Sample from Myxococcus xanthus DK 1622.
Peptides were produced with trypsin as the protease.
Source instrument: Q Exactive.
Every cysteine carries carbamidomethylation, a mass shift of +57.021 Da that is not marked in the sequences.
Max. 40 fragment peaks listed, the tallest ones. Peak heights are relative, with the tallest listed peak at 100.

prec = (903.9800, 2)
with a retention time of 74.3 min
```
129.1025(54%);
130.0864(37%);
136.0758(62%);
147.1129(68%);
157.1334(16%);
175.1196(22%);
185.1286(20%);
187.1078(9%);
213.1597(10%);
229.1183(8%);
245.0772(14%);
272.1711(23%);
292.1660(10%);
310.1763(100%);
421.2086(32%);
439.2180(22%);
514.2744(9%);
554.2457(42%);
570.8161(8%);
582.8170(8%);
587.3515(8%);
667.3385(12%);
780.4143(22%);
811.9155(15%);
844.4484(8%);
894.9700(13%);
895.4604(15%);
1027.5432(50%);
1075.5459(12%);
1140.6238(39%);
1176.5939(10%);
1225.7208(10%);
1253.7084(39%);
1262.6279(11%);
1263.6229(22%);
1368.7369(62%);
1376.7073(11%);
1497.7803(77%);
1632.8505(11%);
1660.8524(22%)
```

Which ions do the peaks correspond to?
129.1025: y1-H2O, 130.0864: y1-NH3, 136.0758: immonium Y, 147.1129: y1, 157.1334: a2, 185.1286: b2, 229.1183: internal LD, 245.0772: internal DE, 292.1660: y2-H2O, 310.1763: y2, 421.2086: y3-H2O, 439.2180: y3, 514.2744: b9(2+), 554.2457: y4, 570.8161: b10(2+), 582.8170: y9(2+), 780.4143: y6, 811.9155: y13(2+), 894.9700: prec-H2O(2+), 895.4604: prec-NH3(2+), 1027.5432: b9, 1140.6238: b10, 1225.7208: a11, 1253.7084: b11, 1262.6279: y10-NH3, 1368.7369: b12, 1497.7803: b13, 1632.8505: a14, 1660.8524: b14

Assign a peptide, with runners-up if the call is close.
LATELDRLDLIDEYK
Posterior probability: 0.99

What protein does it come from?
RibD domain protein (MXAN_6138, Q1CZA3), residues 125 to 139; number of other genes with the same peptide: 1.

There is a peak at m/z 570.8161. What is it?
m/z 570.8161 represents b10(2+), namely the first 10 residues (LATELDRLDL), charge 2+.

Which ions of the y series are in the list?
y1, y2, y3, y4, y6, y9 and y13.

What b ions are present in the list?
b2, b9, b10, b11, b12, b13 and b14.